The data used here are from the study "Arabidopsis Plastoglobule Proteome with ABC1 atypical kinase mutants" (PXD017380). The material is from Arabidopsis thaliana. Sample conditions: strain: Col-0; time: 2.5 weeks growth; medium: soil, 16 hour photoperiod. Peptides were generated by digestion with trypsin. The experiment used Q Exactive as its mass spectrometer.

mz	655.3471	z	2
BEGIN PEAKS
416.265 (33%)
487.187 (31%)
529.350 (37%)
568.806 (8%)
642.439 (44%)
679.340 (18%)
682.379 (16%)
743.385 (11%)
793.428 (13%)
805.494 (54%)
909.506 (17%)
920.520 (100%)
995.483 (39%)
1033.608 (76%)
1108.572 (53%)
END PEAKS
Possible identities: {"EM[Oxidation]IDYLLGLAR": "99%"}
Calculated mass: 1308.6748 Da
Mass error: +3.7 ppm
Explained intensity: 68%
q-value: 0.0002
Measured neutral mass: 1308.680 Da
Order not fixed by the main ion series: E1-M2, G8-R11
Fragment assignments: 416.265 is y(4), 487.187 is b(4)-H2O, 529.350 is y(5), 642.439 is y(6), 805.494 is y(7), 920.520 is y(8), 1033.608 is y(9)